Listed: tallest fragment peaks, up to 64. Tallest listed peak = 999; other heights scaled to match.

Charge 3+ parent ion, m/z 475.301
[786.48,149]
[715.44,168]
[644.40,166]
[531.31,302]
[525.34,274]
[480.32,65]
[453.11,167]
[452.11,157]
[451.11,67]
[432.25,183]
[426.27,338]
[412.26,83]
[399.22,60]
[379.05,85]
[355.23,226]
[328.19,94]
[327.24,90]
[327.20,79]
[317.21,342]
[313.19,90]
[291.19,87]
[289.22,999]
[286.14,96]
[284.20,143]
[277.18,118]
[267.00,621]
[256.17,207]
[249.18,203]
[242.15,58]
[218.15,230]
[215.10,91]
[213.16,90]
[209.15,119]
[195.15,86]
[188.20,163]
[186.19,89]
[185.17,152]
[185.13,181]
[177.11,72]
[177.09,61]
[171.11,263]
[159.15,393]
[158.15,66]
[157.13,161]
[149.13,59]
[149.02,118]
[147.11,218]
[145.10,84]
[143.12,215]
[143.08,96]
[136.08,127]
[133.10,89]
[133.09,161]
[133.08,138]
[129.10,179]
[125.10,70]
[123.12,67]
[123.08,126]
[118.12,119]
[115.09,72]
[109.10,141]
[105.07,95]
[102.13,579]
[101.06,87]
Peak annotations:
ion	m/z
y1	147.11
y2	218.15
y3	317.21
y4	432.25
y5	531.31
y6	644.40
y7	715.44
y8	786.48
b2	171.11
b6	525.34
y1-H2O	129.10
a2	143.12
LAA internal	256.17
AVL internal	284.20
DVA internal	286.14
AAIA internal	327.20
LVD internal	328.19
AVLA internal	355.23
ALVD internal	399.22
Proposed peptide: VAVLAAIAALVDVAK (98%)
Modifications: none | Chemical formula: C66H118N16O18 | Explained intensity: 33% | Bonds covered: 10 of 14 | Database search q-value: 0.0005

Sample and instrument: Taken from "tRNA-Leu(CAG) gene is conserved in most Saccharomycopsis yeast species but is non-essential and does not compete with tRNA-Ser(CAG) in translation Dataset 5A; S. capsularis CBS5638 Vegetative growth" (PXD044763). The sample analysed here came from Saccharomycopsis capsularis. Recorded for this sample: strain: CBS5638; material: cells; time: 3 days (vegetative growth); medium: YPD agar. The digest was prepared with trypsin. These spectra were measured on Q Exactive. Fragment m/z values are singly charged equivalents where a charge could be assigned, and as recorded otherwise.